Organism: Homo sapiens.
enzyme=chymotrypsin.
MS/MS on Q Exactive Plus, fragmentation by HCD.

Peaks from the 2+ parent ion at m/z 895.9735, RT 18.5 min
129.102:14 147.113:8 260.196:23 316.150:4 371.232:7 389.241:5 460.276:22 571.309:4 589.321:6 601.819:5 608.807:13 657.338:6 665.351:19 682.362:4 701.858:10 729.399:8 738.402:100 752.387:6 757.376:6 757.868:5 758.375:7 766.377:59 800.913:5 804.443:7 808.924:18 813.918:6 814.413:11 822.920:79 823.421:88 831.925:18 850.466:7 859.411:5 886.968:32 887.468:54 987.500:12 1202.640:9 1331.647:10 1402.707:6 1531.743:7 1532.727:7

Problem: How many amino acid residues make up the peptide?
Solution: 15 residues.

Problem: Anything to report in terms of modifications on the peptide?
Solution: Yes. To be listed: carbamidomethylation on C7.

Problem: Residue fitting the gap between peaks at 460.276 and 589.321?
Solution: The match is glutamate (E): gap 129.045, residue mass 129.043.

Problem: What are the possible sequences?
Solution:
- ISDIRNC[Carbamidomethyl]KSKEAEIK, very strong, 99%

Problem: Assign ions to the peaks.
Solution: 129.102 = y1-H2O, 147.113 = y1, 260.196 = y2, 316.150 = b3, 371.232 = y3-H2O, 389.241 = y3, 460.276 = y4, 571.309 = y5-H2O, 589.321 = y5, 601.819 = b10 2+, 657.338 = b11-H2O 2+, 701.858 = b12 2+, 729.399 = y12-H2O 2+, 738.402 = y12 2+, 757.376 = b13-H2O 2+, 757.868 = b13-NH3 2+, 758.375 = b13-NH3 2+ iso1, 766.377 = b13 2+, 804.443 = y7, 813.918 = b14-H2O 2+, 814.413 = b14-NH3 2+, 822.920 = b14 2+, 823.421 = b14 2+ iso1, 859.411 = b7, 886.968 = prec-H2O 2+, 887.468 = prec-NH3 2+, 987.500 = b8, 1202.640 = b10, 1402.707 = b12, 1531.743 = b13

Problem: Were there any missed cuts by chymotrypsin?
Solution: Missed cleavages: none.

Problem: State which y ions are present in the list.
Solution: y1, y2, y3, y4, y5, y7 and y12.

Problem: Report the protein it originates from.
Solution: AP-2 complex subunit alpha-1 (AP2A1, O95782), residues 17 to 31 (not unique: other genes encoding it, 1).